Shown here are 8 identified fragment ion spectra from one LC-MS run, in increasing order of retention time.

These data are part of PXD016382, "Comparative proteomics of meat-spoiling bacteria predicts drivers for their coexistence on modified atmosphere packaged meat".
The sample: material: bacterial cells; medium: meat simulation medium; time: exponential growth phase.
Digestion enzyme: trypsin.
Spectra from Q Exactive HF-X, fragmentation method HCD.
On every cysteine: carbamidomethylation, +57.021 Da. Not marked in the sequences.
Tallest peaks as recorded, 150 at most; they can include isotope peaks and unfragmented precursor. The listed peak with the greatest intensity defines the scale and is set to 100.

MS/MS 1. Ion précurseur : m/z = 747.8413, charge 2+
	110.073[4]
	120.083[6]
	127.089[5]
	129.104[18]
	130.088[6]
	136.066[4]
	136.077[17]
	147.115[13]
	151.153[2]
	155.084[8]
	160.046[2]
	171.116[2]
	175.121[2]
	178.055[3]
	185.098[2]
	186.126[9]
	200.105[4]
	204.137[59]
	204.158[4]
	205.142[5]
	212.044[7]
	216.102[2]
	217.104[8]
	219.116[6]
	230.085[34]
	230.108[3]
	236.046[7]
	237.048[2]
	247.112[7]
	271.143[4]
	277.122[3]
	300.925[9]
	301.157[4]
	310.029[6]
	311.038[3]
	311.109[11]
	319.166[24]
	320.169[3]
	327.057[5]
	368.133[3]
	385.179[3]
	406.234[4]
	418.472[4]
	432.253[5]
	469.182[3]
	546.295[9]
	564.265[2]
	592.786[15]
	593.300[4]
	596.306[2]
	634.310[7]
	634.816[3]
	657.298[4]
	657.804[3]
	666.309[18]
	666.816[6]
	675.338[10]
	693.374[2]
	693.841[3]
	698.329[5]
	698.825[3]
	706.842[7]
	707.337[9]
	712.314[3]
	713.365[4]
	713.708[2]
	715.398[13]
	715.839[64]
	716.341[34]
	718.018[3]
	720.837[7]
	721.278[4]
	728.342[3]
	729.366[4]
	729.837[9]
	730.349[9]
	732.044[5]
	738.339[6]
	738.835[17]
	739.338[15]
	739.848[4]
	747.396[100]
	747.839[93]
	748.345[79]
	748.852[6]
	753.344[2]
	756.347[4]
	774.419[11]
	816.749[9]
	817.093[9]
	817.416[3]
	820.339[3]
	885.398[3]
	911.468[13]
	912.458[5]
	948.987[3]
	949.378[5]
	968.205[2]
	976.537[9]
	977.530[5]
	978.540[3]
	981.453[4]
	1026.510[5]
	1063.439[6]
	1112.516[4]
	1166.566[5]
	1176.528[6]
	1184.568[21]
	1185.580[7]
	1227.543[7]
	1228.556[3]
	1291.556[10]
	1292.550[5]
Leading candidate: YM(+15.99)GTDHVENIDGK
Estimated confidence: very strong, 99%
Precursor mass error: +15.0 ppm
Order not fixed by the main ion series: none
Peak annotations: 110.073: imm H, 129.104: y1-H2O, 130.088: y1-NH3, 136.077: imm Y, 147.115: y1, 186.126: y2-H2O, 204.137: y2, 205.142: y2 iso1, 247.112: b2-CH4SO, 301.157: y3-H2O, 311.109: b2, 319.166: y3, 320.169: y3 iso1, 368.133: b3, 432.253: y4, 469.182: b4, 546.295: y5, 592.786: y11^2, 634.310: y12-CH4SO^2, 634.816: y12-CH4SO^2 iso1, 657.298: y12-H2O^2, 657.804: y12-H2O^2 iso1, 666.309: y12^2, 666.816: y12^2 iso1, 675.338: y6, 715.839: parent-CH4SO^2, 716.341: parent-CH4SO^2 iso1, 721.278: b6, 738.835: parent-H2O^2, 739.338: parent-H2O^2 iso1, 747.839: parent^2, 748.345: parent^2 iso1, 748.852: parent^2 iso2, 774.419: y7, 820.339: b7, 911.468: y8, 949.378: b8, 1026.510: y9, 1063.439: b9, 1112.516: b10-CH4SO, 1166.566: y11-H2O, 1176.528: b10, 1184.568: y11, 1185.580: y11 iso1, 1227.543: b11-CH4SO, 1228.556: b11-CH4SO iso1, 1291.556: b11, 1292.550: b11 iso1

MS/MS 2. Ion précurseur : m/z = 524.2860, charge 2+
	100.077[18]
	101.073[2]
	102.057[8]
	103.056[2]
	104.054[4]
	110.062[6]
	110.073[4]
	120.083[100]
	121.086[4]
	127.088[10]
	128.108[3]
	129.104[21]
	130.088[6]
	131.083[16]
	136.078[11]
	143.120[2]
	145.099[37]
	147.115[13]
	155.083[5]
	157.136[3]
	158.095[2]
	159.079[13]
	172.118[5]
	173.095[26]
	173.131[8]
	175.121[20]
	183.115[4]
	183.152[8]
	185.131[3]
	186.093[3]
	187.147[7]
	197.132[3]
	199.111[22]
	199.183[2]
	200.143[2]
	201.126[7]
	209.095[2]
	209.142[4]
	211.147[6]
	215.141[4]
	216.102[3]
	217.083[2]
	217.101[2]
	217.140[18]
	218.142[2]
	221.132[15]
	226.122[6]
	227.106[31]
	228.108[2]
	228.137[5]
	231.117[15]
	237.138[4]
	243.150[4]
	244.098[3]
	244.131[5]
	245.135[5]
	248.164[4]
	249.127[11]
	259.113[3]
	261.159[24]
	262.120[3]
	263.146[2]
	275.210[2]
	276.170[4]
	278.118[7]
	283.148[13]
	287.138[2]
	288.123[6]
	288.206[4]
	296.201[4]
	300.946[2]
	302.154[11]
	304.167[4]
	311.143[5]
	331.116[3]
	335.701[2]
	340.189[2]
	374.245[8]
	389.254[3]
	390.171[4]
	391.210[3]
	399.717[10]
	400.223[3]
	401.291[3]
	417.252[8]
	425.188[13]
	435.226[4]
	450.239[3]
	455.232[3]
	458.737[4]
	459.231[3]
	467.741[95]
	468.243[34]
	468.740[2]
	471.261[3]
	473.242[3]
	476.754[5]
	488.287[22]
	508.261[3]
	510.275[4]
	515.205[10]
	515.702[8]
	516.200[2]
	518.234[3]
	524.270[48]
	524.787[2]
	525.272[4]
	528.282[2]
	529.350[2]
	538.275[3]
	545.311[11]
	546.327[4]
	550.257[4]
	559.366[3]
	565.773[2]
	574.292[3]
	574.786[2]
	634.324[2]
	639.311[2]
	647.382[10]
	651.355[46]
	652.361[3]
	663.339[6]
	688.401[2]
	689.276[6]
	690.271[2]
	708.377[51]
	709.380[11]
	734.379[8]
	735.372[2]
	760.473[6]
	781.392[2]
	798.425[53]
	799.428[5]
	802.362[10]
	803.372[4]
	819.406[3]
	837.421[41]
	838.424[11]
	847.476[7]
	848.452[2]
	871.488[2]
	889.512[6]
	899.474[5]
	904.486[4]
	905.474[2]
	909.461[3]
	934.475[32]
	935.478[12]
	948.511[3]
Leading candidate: IPEYQIER
Estimated confidence: very strong, 99%
Precursor mass error: +17.0 ppm
Order not fixed by the main ion series: none
Peak annotations: 101.073: imm Q, 102.057: imm E, 136.078: imm Y, 158.095: y1-NH3, 175.121: y1, 183.152: a2, 211.147: b2, 287.138: y2-NH3, 304.167: y2, 340.189: b3, 390.171: PEY internal, 400.223: y3-NH3, 417.252: y3, 458.737: y7-H2O^2, 459.231: y7-NH3^2, 467.741: y7^2, 468.243: y7^2 iso1, 468.740: y7^2 iso2, 518.234: PEYQ internal, 528.282: y4-NH3, 545.311: y4, 708.377: y5, 709.380: y5 iso1, 819.406: y6-H2O, 837.421: y6, 838.424: y6 iso1, 934.475: y7, 935.478: y7 iso1
Probable second peptide in the scan: VTLAIDSSNK/2 at m/z 524.30, with 147.115: y1, 201.126: b2, 261.159: y2, 435.226: y4, 550.257: y5, 663.339: y6, 734.379: y7, 948.511: y9

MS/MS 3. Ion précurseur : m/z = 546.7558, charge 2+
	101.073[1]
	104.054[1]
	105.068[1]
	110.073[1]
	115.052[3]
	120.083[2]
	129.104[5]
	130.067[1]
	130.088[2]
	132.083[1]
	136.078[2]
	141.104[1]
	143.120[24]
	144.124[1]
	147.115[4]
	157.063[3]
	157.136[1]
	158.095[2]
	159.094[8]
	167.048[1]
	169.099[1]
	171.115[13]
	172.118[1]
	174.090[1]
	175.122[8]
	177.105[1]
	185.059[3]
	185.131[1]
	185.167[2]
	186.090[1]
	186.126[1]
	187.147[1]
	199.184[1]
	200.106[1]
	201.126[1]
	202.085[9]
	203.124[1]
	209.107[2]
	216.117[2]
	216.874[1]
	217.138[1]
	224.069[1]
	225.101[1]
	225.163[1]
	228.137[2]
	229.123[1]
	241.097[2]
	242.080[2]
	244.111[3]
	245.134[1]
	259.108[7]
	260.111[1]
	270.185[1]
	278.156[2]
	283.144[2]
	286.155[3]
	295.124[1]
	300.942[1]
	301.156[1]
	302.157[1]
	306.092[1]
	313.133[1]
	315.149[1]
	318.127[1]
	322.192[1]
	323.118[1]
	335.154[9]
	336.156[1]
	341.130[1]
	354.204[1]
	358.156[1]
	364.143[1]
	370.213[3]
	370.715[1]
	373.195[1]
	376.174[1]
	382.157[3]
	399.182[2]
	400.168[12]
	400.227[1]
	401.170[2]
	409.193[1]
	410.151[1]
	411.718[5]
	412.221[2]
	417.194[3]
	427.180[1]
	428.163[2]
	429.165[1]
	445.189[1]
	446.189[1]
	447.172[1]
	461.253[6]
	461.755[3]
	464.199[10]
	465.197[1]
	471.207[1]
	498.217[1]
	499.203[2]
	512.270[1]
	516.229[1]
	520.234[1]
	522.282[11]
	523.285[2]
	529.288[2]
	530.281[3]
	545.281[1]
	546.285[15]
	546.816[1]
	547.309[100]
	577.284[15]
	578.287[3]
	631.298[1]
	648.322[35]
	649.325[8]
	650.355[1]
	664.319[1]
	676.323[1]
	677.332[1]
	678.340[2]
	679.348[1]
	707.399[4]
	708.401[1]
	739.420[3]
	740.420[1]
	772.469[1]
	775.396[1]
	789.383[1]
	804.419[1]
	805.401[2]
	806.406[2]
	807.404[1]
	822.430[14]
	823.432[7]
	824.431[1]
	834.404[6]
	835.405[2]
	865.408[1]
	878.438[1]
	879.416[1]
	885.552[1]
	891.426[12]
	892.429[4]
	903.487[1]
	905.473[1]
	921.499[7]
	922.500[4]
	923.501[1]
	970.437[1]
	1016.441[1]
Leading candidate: SNGWAIECR
Estimated confidence: very strong, 99%
Precursor mass error: +13.9 ppm
Order not fixed by the main ion series: S1-N2
Peak annotations: 157.136: AI-CO internal, 158.095: y1-NH3, 159.094: imm W, 174.090: a2, 175.122: y1, 185.059: b2-NH3, 185.131: AI internal, 202.085: b2, 216.117: GW-CO internal, 241.097: b3-H2O, 242.080: b3-NH3, 244.111: GW internal, 259.108: b3, 260.111: b3 iso1, 315.149: GWA internal, 318.127: y2-NH3, 335.154: y2, 336.156: y2 iso1, 358.156: NGW internal, 409.193: y6-NH3^2, 417.194: a4, 427.180: b4-H2O, 428.163: b4-NH3, 429.165: b4-NH3 iso1, 445.189: b4, 446.189: y3-H2O, 447.172: y3-NH3, 464.199: y3, 498.217: b5-H2O, 499.203: b5-NH3, 516.229: b5, 577.284: y4, 578.287: y4 iso1, 631.298: y5-NH3, 648.322: y5, 649.325: y5 iso1, 834.404: y6, 835.405: y6 iso1, 891.426: y7, 892.429: y7 iso1

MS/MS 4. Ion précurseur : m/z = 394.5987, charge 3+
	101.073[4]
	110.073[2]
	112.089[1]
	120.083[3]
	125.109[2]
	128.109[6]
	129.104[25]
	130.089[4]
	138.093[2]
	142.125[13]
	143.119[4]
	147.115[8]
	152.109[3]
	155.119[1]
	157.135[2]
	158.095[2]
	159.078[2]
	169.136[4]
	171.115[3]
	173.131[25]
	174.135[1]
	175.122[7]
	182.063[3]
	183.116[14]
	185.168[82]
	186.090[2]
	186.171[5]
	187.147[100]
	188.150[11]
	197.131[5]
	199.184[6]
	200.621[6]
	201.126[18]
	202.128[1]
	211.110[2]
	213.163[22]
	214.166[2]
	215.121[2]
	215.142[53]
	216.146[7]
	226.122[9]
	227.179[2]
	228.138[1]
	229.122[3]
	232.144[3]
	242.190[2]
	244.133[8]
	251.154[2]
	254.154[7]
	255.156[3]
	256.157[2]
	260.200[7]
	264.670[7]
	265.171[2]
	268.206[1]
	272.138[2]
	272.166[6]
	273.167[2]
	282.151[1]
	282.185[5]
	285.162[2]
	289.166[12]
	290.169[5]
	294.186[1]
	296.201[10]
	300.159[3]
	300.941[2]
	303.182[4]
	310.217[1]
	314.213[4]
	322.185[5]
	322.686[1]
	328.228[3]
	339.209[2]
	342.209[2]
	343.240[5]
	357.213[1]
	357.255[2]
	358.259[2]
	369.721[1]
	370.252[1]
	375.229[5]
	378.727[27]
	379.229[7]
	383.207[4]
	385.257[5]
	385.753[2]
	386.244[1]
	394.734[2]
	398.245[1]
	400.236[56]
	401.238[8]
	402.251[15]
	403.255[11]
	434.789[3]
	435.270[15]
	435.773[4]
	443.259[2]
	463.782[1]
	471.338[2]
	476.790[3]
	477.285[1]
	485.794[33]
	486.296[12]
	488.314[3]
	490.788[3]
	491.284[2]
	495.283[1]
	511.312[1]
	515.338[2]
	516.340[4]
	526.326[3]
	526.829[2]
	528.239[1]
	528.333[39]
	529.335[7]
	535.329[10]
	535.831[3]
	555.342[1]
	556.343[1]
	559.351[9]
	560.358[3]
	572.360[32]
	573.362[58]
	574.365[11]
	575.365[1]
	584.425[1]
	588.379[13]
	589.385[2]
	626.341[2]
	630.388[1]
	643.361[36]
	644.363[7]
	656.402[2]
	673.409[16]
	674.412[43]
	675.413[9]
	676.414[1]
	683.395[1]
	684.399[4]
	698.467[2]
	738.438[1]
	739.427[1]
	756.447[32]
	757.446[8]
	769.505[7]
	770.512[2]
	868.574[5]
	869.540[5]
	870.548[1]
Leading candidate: VTIVANLKPVK
Estimated confidence: strong, 90%
Precursor mass error: +16.8 ppm
Order not fixed by the main ion series: V1-T2, P9-V10
Peak annotations: 129.104: y1-H2O, 130.089: y1-NH3, 147.115: y1, 173.131: a2, 174.135: a2 iso1, 183.116: b2-H2O, 201.126: b2, 202.128: b2 iso1, 296.201: b3-H2O, 314.213: b3, 343.240: y3, 385.257: y7^2, 434.789: y8^2, 471.338: y4, 584.425: y5, 698.467: y6, 769.505: y7, 770.512: y7 iso1, 868.574: y8
Probable second peptide in the scan: LVTLLDKPAGR/3 at m/z 394.92, with 175.122: y1, 213.163: b2, 232.144: y2, 303.182: y3, 400.236: y4, 528.333: y5, 643.361: y6, 756.447: y7

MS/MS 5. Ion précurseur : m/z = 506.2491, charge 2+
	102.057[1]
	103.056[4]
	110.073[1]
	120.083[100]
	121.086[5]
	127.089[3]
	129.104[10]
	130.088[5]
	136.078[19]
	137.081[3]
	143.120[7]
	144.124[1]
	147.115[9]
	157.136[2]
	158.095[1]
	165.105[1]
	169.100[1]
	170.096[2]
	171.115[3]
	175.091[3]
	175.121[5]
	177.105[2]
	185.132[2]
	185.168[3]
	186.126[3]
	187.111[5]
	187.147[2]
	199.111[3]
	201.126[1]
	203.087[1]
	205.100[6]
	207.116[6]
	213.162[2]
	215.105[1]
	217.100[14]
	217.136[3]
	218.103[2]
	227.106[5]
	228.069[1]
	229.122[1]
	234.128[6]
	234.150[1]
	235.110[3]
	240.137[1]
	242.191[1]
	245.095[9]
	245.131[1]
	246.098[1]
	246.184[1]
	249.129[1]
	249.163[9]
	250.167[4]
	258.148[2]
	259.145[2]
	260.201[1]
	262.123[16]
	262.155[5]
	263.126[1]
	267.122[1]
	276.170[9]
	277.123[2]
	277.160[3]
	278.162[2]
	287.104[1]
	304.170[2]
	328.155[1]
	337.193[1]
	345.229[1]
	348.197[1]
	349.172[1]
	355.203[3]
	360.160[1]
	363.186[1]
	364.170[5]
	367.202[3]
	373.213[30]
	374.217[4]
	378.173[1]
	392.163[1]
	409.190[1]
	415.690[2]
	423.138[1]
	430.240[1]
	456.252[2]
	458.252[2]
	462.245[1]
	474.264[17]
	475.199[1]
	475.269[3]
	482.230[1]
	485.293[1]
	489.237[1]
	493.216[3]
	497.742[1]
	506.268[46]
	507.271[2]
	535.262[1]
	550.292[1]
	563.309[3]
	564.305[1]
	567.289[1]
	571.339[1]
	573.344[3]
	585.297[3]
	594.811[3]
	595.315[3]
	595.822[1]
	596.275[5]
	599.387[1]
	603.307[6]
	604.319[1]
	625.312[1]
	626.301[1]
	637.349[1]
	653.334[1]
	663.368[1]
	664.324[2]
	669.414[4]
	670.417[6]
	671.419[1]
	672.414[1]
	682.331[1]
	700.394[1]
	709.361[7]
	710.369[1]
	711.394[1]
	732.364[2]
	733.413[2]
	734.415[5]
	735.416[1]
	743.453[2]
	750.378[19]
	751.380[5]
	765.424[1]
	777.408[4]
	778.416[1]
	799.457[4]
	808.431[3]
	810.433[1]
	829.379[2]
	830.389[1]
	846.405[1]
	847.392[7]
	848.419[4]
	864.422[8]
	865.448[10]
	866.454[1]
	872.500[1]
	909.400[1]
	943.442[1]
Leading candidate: FNFETPEK
Estimated confidence: very strong, 99%
Precursor mass error: +12.6 ppm
Order not fixed by the main ion series: P6-E7
Peak annotations: 102.057: imm E, 120.083: imm F, 121.086: imm F iso1, 129.104: y1-H2O, 130.088: y1-NH3, 147.115: y1, 171.115: TP-CO internal, 199.111: TP internal, 227.106: PE internal, 229.122: y4-NH3^2, 234.128: a2, 245.095: b2-NH3, 246.098: b2-NH3 iso1, 249.129: FE-CO internal, 258.148: y2-H2O, 262.123: b2, 263.126: b2 iso1, 277.123: FE internal, 328.155: ETP internal, 355.203: y3-H2O, 360.160: FET-H2O internal, 373.213: y3, 374.217: y3 iso1, 378.173: FET internal, 392.163: b3-NH3, 409.190: b3, 456.252: y4-H2O, 474.264: y4, 475.269: y4 iso1, 497.742: parent-NH3^2, 585.297: y5-H2O, 603.307: y5, 732.364: y6-H2O, 750.378: y6, 751.380: y6 iso1, 846.405: y7-H2O, 847.392: y7-NH3, 864.422: y7
Probable second peptide in the scan: FGVINDGYK/2 at m/z 506.77, with 205.100: b2, 304.170: b3, 367.202: y3, 482.230: y4, 596.275: y5, 709.361: y6, 808.431: y7

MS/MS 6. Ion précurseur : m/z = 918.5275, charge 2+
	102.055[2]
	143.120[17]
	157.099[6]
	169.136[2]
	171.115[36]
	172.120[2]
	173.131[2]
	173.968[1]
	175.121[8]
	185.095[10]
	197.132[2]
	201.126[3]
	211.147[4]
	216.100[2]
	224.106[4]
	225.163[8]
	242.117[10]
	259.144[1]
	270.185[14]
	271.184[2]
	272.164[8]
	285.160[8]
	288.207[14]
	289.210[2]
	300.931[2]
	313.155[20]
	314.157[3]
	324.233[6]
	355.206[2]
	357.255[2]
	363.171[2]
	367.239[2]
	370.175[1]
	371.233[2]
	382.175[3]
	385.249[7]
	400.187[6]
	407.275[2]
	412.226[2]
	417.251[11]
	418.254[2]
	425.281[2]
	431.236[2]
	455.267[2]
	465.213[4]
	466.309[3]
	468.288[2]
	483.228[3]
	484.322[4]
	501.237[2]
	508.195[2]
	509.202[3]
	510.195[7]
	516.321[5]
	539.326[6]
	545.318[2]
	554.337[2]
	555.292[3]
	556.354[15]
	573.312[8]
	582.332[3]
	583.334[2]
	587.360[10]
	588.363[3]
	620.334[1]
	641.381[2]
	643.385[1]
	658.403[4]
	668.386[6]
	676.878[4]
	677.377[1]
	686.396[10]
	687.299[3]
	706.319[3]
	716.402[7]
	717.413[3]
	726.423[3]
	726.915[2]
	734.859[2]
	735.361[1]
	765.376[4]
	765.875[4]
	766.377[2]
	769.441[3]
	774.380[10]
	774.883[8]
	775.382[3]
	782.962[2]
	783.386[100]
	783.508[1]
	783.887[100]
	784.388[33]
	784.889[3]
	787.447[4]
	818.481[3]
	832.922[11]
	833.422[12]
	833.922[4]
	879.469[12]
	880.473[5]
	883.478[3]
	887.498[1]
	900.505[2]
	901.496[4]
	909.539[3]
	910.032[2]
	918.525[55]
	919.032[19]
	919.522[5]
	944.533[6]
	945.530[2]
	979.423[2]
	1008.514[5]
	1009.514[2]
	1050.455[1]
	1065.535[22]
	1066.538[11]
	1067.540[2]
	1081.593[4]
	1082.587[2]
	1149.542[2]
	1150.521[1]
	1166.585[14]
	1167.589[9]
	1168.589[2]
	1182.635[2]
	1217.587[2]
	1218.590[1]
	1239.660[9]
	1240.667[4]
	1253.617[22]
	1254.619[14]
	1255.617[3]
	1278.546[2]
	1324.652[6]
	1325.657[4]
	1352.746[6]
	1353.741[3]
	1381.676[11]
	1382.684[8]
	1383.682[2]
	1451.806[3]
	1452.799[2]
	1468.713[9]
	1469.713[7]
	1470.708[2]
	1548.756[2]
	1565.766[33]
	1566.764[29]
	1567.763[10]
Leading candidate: TVAIVIGTHGASAEQLLR
Estimated confidence: strong, 90%
Precursor mass error: +7.6 ppm
Order not fixed by the main ion series: T1-V2, A11-A13, E14-L16
Peak annotations: 102.055: imm E, 173.131: a2, 175.121: y1, 201.126: b2, 272.164: b3, 288.207: y2, 289.210: y2 iso1, 357.255: a4, 367.239: b4-H2O, 385.249: b4, 466.309: b5-H2O, 484.322: b5, 545.318: b12-H2O^2, 620.334: y12^2, 658.403: y5, 676.878: y13^2, 677.377: y13^2 iso1, 782.962: y15^2, 818.481: y16^2, 887.498: y8, 944.533: y9, 945.530: y9 iso1, 1081.593: y10, 1082.587: y10 iso1, 1182.635: y11, 1239.660: y12, 1240.667: y12 iso1, 1352.746: y13, 1353.741: y13 iso1, 1451.806: y14, 1452.799: y14 iso1
Probable second peptide in the scan: GIVPSGASTGEYEAVELR/2 at m/z 917.98, with 171.115: b2, 270.185: b3, 417.251: y3, 516.321: y4, 582.332: b7, 587.360: y5, 716.402: y6, 879.469: y7, 1008.514: y8, 1065.535: y9, 1166.585: y10, 1253.617: y11, 1324.652: y12, 1381.676: y13, 1468.713: y14, 1565.766: y15

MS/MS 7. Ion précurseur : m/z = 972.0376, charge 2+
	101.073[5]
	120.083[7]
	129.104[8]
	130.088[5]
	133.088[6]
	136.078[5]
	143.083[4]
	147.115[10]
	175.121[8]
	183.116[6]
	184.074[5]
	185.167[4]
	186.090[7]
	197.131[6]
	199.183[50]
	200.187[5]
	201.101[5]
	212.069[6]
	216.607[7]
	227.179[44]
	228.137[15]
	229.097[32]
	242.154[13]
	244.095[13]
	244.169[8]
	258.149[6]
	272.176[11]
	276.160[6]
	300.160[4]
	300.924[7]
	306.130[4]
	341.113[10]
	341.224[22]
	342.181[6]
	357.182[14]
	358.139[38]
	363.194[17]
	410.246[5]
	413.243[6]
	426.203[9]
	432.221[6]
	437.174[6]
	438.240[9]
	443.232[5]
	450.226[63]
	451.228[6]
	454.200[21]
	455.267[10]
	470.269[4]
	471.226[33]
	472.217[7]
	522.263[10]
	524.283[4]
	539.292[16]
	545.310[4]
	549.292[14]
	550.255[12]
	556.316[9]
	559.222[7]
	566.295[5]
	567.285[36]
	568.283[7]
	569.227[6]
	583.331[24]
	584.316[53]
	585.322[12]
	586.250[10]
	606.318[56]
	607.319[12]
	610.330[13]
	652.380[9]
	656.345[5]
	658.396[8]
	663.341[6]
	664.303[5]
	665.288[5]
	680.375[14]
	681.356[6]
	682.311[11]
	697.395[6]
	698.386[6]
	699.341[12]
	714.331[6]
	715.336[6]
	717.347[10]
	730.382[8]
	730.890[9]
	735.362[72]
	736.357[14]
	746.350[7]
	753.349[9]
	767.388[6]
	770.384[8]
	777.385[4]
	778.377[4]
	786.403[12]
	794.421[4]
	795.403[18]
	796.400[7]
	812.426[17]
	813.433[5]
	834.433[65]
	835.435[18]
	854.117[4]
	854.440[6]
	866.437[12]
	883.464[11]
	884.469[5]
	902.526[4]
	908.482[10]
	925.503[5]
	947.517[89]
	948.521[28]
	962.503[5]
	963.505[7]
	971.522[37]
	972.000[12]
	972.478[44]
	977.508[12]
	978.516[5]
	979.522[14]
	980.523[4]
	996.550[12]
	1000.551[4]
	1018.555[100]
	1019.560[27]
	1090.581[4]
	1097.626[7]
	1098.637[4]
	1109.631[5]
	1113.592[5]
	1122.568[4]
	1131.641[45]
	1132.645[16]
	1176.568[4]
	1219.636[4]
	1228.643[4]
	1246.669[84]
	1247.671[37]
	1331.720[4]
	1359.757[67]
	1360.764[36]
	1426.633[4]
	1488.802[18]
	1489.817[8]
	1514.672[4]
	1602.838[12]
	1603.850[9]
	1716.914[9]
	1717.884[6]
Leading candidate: ILNNELDLALVEGVSSEK
Estimated confidence: very strong, 99%
Precursor mass error: +17.9 ppm
Order not fixed by the main ion series: none
Peak annotations: 129.104: y1-H2O, 130.088: y1-NH3, 147.115: y1, 199.183: a2, 200.187: a2 iso1, 201.101: NN-CO internal, 227.179: b2, 228.137: LN internal, 229.097: NN internal, 244.095: NE internal, 258.149: y2-H2O, 276.160: y2, 300.160: DLA internal, 341.224: b3, 342.181: LNN internal, 357.182: NEL internal, 358.139: NNE internal, 363.194: y3, 413.243: LDLA internal, 438.240: b4-NH3, 450.226: y4, 451.228: y4 iso1, 455.267: b4, 471.226: LNNE internal, 549.292: y5, 556.316: a5, 566.295: b5-H2O, 567.285: b5-NH3, 568.283: b5-NH3 iso1, 584.316: b5, 585.322: b5 iso1, 606.318: y6, 607.319: y6 iso1, 680.375: y13^2, 697.395: b6, 717.347: y7-H2O, 735.362: y7, 794.421: b7-H2O, 795.403: b7-NH3, 796.400: b7-NH3 iso1, 812.426: b7, 813.433: b7 iso1, 834.433: y8, 835.435: y8 iso1, 908.482: b8-NH3, 925.503: b8, 947.517: y9, 948.521: y9 iso1, 979.522: b9-NH3, 980.523: b9-NH3 iso1, 996.550: b9, 1000.551: y10-H2O, 1018.555: y10, 1019.560: y10 iso1, 1109.631: b10, 1131.641: y11, 1132.645: y11 iso1, 1246.669: y12, 1247.671: y12 iso1, 1359.757: y13, 1360.764: y13 iso1, 1488.802: y14, 1489.817: y14 iso1, 1602.838: y15, 1603.850: y15 iso1

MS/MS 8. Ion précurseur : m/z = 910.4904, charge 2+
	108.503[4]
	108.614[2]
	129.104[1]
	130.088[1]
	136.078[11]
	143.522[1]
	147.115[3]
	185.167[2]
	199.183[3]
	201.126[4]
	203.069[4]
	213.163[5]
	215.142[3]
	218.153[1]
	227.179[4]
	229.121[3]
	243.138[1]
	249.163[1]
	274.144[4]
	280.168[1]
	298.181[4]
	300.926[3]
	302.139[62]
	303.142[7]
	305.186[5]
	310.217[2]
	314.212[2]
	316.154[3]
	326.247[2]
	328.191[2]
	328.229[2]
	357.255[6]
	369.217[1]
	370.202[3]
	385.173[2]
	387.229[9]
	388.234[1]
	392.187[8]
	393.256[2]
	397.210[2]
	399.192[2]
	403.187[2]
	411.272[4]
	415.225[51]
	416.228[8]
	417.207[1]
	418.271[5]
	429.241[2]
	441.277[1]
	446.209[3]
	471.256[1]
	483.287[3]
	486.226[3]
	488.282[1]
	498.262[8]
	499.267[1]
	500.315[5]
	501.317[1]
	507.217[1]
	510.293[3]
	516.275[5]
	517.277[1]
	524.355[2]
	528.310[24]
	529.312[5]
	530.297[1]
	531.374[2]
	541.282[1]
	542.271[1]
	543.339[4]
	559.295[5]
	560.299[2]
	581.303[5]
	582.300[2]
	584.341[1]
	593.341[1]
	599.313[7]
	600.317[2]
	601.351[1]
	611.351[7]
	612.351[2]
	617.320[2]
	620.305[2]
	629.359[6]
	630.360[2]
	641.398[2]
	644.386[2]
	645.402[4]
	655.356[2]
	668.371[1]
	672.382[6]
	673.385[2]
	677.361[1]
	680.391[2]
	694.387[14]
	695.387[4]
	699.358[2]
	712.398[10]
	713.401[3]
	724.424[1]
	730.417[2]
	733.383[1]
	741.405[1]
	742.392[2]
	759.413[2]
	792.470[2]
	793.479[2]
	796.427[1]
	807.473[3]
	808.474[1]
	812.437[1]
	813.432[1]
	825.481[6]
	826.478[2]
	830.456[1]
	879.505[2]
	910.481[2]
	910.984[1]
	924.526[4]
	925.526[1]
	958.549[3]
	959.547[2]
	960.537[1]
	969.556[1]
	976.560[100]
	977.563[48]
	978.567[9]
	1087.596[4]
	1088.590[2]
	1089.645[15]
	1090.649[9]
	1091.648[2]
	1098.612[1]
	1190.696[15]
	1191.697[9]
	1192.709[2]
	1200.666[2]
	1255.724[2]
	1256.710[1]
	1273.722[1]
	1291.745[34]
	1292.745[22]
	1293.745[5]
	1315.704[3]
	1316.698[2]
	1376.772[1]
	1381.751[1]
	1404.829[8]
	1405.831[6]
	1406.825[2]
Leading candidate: LDYLDLYMIHWPIK
Estimated confidence: strong, 90%
Precursor mass error: +15.6 ppm
Order not fixed by the main ion series: L1-D2, P12-I13
Peak annotations: 129.104: y1-H2O, 130.088: y1-NH3, 136.078: imm Y, 147.115: y1, 201.126: a2, 229.121: b2, 357.255: y3, 392.187: b3, 543.339: y4, 620.305: b5, 680.391: y5, 733.383: b6, 793.479: y6, 796.427: y12^2, 924.526: y7, 925.526: y7 iso1, 1087.596: y8, 1088.590: y8 iso1, 1200.666: y9, 1315.704: y10, 1316.698: y10 iso1